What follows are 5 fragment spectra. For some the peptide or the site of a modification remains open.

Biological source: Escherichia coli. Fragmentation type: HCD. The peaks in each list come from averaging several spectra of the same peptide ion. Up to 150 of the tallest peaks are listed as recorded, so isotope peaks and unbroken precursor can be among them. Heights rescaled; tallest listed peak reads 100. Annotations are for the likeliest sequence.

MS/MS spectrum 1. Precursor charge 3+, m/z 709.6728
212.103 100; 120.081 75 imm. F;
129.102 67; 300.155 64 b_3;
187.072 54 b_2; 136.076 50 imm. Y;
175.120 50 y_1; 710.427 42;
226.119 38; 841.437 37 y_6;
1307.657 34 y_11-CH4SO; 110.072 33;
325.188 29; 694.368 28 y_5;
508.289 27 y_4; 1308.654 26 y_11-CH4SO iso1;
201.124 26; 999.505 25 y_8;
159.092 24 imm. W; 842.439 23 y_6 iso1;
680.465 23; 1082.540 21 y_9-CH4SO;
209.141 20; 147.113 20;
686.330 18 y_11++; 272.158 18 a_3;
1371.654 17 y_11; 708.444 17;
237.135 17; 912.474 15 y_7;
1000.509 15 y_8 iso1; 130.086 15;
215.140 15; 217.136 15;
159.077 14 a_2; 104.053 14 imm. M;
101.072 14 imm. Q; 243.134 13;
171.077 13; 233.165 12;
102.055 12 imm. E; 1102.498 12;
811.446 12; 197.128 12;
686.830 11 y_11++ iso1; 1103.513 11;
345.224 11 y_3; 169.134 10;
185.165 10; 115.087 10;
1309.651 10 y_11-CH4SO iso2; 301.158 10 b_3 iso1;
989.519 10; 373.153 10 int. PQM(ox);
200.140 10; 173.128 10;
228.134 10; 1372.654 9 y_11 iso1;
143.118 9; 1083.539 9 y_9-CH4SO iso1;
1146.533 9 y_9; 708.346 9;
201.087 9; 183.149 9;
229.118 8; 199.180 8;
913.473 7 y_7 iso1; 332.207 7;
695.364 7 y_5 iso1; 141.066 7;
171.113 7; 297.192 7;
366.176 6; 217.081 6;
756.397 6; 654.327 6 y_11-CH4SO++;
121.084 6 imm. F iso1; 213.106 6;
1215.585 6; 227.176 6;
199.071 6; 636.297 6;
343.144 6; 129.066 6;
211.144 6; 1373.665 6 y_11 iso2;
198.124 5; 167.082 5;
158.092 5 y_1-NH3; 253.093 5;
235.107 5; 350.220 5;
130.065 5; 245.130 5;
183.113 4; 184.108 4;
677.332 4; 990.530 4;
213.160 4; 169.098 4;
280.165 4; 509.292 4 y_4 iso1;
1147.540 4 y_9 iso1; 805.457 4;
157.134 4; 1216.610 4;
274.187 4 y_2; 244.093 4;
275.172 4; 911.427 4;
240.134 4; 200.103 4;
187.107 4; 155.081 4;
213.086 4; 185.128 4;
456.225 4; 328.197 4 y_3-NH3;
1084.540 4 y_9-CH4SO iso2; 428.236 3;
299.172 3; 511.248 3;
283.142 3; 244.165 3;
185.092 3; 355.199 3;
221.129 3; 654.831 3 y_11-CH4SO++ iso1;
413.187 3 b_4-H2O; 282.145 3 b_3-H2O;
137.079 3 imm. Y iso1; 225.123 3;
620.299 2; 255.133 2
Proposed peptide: GEIMPN(deam)IPQM(ox)SAFWYAVR - 99%
Species: Escherichia coli

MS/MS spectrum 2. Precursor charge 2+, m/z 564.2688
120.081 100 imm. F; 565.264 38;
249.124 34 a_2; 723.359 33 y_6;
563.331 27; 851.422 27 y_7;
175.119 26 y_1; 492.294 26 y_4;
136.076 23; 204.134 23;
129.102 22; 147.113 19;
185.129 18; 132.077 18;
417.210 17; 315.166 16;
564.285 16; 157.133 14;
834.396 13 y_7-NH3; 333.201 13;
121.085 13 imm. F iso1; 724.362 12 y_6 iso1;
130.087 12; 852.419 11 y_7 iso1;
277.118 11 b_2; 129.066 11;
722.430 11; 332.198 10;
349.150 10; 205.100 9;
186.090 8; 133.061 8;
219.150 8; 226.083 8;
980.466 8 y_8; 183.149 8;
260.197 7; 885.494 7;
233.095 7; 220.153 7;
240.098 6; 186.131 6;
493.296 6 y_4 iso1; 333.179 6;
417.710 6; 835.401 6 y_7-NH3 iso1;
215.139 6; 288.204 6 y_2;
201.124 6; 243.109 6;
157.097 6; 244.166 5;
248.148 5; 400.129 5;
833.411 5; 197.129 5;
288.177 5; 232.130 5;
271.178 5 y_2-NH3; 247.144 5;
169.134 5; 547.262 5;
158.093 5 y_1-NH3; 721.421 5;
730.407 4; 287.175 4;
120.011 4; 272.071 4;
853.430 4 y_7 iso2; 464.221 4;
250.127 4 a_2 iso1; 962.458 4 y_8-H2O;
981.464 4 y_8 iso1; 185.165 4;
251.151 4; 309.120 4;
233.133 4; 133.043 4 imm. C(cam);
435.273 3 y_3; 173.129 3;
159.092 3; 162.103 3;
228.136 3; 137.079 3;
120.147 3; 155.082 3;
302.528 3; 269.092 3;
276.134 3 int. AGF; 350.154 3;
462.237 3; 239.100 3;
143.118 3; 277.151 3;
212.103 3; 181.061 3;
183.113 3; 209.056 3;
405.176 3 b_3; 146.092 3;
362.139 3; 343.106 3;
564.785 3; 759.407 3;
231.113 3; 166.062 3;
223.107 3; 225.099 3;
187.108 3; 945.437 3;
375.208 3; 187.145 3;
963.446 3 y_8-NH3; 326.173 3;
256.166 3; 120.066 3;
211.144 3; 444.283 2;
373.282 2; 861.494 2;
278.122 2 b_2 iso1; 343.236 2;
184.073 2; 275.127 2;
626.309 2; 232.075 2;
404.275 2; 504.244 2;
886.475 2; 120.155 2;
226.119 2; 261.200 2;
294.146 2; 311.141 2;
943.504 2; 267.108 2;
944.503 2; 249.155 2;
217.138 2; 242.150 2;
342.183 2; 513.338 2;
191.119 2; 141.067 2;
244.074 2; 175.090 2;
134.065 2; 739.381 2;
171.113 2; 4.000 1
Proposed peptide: FEQC(cam)AGFLR - 99%
Species: Escherichia coli

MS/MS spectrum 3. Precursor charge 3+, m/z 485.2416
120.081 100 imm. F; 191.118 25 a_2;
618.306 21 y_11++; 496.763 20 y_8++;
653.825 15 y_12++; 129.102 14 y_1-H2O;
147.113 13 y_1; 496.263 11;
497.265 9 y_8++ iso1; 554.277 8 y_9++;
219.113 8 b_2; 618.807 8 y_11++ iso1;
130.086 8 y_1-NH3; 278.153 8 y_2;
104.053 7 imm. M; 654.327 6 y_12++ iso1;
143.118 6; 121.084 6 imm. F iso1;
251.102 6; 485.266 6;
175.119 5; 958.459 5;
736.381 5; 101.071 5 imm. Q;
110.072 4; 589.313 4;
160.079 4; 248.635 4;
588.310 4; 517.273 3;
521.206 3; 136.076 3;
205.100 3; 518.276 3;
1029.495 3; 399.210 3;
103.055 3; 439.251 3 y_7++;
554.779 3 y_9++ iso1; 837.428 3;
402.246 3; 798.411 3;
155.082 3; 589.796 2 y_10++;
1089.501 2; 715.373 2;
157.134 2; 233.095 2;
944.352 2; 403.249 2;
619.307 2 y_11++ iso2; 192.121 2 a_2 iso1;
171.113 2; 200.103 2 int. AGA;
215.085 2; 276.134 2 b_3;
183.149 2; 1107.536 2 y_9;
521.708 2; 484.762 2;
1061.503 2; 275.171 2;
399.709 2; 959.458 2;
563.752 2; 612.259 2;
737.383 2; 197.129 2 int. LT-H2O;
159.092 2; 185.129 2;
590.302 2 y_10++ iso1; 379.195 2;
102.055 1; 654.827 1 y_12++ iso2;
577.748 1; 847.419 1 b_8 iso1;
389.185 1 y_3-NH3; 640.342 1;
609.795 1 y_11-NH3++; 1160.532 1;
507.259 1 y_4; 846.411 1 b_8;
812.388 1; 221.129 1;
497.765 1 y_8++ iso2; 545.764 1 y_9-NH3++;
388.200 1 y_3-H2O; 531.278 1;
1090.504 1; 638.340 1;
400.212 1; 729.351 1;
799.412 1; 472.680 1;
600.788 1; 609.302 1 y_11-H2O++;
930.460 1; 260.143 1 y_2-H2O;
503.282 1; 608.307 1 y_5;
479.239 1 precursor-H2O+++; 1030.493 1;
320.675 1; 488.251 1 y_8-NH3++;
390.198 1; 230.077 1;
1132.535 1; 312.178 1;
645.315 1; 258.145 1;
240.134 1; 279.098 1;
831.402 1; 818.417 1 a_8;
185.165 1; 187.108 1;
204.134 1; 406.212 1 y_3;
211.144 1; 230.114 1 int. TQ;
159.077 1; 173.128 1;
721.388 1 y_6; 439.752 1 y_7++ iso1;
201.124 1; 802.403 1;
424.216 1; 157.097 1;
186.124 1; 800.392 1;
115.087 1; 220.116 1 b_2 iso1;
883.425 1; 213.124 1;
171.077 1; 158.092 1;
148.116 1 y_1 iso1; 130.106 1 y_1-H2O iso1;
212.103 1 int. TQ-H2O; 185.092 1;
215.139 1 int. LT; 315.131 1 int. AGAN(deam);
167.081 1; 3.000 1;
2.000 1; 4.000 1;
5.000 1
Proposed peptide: FAGAN(deam)DRLTTQMK - 99%
Species: Escherichia coli

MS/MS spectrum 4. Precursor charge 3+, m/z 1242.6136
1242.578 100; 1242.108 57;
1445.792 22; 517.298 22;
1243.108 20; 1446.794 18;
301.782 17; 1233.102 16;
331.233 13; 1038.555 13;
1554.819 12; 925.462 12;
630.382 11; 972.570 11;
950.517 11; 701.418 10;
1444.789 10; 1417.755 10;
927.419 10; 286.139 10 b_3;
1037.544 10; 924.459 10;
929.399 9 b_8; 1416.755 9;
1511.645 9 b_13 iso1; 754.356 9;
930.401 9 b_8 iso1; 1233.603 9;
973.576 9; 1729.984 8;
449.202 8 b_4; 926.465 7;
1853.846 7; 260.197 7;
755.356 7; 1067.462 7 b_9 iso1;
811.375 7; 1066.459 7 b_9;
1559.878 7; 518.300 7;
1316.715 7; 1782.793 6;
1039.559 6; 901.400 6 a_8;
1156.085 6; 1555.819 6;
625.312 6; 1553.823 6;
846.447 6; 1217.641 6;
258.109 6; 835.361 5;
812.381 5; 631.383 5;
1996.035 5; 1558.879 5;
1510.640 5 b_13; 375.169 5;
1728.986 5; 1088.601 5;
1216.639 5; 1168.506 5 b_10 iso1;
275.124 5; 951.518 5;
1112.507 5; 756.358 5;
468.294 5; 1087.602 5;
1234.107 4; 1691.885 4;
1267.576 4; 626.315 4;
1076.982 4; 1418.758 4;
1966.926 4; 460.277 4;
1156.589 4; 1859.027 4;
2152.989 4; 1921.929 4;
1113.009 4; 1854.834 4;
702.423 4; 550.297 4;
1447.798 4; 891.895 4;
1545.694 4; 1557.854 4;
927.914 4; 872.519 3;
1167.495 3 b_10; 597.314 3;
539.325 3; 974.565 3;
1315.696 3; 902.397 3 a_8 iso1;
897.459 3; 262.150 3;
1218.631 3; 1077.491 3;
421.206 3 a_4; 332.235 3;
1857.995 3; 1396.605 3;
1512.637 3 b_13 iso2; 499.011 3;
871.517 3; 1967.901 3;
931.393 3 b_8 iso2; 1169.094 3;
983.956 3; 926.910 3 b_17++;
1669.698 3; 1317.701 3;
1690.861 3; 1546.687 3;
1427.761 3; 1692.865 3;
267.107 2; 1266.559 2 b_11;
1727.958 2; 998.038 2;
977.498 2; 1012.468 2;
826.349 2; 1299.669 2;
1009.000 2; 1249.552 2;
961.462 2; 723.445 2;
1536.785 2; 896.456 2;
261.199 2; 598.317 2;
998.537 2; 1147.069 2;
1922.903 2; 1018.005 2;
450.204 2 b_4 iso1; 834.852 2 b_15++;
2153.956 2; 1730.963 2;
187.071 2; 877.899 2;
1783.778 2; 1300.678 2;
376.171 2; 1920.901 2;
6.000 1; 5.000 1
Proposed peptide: GDLYIDDHHTVEDTGLALGEALKIALGDKC(cam)GIC(cam)R - 60%

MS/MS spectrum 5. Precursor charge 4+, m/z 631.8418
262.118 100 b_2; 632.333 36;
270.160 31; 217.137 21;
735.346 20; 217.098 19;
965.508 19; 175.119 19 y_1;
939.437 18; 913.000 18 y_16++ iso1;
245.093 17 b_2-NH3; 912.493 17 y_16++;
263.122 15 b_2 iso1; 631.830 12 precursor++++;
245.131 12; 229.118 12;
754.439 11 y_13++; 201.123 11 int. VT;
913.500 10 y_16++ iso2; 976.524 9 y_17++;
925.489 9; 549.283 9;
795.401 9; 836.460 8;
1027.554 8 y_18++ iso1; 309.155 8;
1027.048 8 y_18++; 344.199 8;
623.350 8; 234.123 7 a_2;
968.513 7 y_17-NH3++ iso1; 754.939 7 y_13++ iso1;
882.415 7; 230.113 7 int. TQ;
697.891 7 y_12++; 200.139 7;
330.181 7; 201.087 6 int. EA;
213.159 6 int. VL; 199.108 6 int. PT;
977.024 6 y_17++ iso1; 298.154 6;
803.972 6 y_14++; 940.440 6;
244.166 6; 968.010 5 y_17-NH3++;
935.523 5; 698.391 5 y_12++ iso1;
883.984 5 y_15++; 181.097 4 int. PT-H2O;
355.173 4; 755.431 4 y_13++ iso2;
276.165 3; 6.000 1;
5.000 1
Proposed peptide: FNIPTQGC(cam)VLAHVTTQIEAIRR - 90%
Species: Escherichia coli